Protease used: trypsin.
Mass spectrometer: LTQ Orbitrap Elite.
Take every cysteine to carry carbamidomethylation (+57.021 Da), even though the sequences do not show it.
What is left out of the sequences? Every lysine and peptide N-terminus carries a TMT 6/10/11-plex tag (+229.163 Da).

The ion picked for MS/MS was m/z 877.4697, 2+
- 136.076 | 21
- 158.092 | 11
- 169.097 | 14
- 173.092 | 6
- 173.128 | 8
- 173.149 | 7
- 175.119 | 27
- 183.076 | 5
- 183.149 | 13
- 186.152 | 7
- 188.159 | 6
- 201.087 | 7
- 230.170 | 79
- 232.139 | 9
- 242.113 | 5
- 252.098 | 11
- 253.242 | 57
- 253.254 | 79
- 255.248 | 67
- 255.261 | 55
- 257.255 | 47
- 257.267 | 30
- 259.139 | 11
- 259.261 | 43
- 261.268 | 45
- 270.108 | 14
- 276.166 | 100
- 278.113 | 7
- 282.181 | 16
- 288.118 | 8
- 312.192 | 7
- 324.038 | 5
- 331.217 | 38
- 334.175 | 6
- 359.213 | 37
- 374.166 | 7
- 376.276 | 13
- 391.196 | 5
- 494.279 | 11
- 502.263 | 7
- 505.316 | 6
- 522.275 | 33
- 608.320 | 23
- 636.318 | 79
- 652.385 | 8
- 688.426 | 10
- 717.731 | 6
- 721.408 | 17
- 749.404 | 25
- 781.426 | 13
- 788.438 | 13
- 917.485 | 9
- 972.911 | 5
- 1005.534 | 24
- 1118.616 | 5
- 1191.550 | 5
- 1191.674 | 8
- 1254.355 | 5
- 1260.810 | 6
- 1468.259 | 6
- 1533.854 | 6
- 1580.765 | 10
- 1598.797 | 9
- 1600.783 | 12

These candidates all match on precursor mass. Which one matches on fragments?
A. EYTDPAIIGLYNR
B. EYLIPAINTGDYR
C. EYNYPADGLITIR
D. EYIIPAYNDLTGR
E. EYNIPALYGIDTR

Answer: E

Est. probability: 0.99
Fragment annotation:
276.166 y2
636.318 b3
230.170 tag ion
331.217 a1
359.213 b1
522.275 b2
175.119 y1
749.404 b4
1005.534 y9
608.320 a3
136.076 imm Y
721.408 a4
282.181 IPA internal
494.279 a2
259.139 y2-NH3
158.092 y1-NH3
917.485 b6
374.166 y3-NH3
502.263 PALYG internal
334.175 LYG internal
1118.616 y10
391.196 y3